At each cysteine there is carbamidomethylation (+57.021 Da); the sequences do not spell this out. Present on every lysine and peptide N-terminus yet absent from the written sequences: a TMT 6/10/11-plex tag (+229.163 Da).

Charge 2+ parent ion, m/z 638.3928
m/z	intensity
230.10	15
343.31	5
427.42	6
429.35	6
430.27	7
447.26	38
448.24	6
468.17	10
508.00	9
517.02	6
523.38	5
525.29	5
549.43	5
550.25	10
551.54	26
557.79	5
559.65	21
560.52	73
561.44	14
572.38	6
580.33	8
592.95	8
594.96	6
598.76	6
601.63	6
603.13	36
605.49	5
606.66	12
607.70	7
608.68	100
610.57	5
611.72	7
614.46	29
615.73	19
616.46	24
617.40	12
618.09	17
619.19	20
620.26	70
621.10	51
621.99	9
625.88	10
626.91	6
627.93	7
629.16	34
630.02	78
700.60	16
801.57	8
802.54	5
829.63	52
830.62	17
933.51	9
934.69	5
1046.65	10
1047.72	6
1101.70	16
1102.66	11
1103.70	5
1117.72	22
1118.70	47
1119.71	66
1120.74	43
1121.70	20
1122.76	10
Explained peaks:
| m/z | ion |
|---|---|
| 447.26 | y4+ |
| 933.51 | y6+ |
| 343.31 | b1+ |
| 700.60 | b2+ |
| 829.63 | b3+ |
| 508.00 | b5++ |
| 1101.70 | b6+ |
| 551.54 | b6++ |
| 429.35 | y4-H2O+ |
| 430.27 | y4-NH3+ |
| 801.57 | a3+ |
| 629.16 | p-H2O++ |
| 448.24 | y4+ M+1 |
| 830.62 | b3+ M+1 |
| 934.69 | y6+ M+1 |
| 1102.66 | b6+ M+1 |
Putative IDs:
  LKEQGSR: 0.85
  something unlisted: 0.15
PTMs: only the fixed ones; Chemical formula: C49[13C]8H100N14[15N]2O16; Mass error: -0.1 ppm; Bonds covered: 5 of 6; Neutral mass: 1274.771 Da

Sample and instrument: Species: Homo sapiens. On-bead tryptic digestion of proximity-labeled proteins, TMT 11-plex labeling, high-pH reversed-phase fractionation into eight fractions; nanoLC C18 50 cm, Orbitrap Fusion with multinotch SPS-MS3 quantitation. The proteins underwent trypsin digestion. Instrument: Orbitrap Fusion, CID. Fragment tolerance: 0.5 m/z.